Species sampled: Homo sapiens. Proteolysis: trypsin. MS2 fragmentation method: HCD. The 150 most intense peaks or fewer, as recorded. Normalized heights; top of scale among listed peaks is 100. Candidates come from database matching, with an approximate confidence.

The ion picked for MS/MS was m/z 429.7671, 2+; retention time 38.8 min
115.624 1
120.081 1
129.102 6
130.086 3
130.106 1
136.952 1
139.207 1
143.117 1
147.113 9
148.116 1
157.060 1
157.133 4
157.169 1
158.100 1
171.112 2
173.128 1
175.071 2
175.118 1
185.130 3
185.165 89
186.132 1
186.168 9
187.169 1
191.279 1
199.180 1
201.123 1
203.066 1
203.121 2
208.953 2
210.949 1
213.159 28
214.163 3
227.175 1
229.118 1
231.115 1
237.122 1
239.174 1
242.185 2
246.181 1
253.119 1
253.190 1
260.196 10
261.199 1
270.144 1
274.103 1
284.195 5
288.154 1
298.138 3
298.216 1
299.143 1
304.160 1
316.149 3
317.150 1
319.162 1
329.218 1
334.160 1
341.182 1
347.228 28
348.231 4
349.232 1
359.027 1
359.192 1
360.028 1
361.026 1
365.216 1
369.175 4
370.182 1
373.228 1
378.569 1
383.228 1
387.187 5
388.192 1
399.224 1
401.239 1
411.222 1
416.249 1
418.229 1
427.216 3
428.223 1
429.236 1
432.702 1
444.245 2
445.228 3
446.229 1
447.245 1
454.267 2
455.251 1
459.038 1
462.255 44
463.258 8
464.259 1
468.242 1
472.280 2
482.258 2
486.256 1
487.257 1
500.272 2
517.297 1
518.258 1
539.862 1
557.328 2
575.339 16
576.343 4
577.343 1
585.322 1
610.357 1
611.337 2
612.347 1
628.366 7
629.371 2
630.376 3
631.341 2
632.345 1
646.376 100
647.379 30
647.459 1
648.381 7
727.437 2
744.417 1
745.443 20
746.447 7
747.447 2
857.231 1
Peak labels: 147.113 y1 +K, 260.196 y2 +L, 347.228 y3 +S, 462.255 y4 +N[Deamidated], 575.339 y5 +L, 646.376 y6 +A, 745.443 y7 +V, 373.228 y7++, 213.159 b2 +LV, 284.195 b3 +A, 129.102 y1-H2O, 130.086 y1-NH3, 242.185 y2-H2O, 329.218 y3-H2O, 444.245 y4-H2O, 445.228 y4-NH3, 557.328 y5-H2O, 628.366 y6-H2O, 727.437 y7-H2O, 185.165 a2, 143.117 VA-CO internal, 171.112 VA internal, 173.128 SL-CO internal, 175.071 N[Deamidated]S-CO internal, 201.123 SL internal, 203.066 N[Deamidated]S internal, 229.118 LN[Deamidated] internal, 298.138 LN[Deamidated]S-H2O internal, 316.149 LN[Deamidated]S internal, 387.187 ALN[Deamidated]S internal, 399.224 VALN[Deamidated] internal, 429.236 LN[Deamidated]SL internal, 130.106 y1-H2O iso1, 148.116 y1 iso1, 186.168 a2 iso1, 214.163 b2 iso1, 261.199 y2 iso1, 299.143 LN[Deamidated]S-H2O internal iso1, 317.150 LN[Deamidated]S internal iso1, 348.231 y3 iso1, 349.232 y3 iso2, 388.192 ALN[Deamidated]S internal iso1, 446.229 y4-NH3 iso1, 463.258 y4 iso1, 464.259 y4 iso2, 576.343 y5 iso1, 577.343 y5 iso2, 629.371 y6-H2O iso1, 647.379 y6 iso1, 648.381 y6 iso2, 746.447 y7 iso1, 747.447 y7 iso2
Call: LVALN[Deamidated]SLK - very high, 99%
Modified residues: deamidation on N5
Calculated monoisotopic mass: 857.5222 Da
Precursor error: -3.0 ppm
Matched intensity: 89%
Backbone bonds with an ion: 7 of 7
Taxon: Homo sapiens
Measured neutral mass: 857.520 Da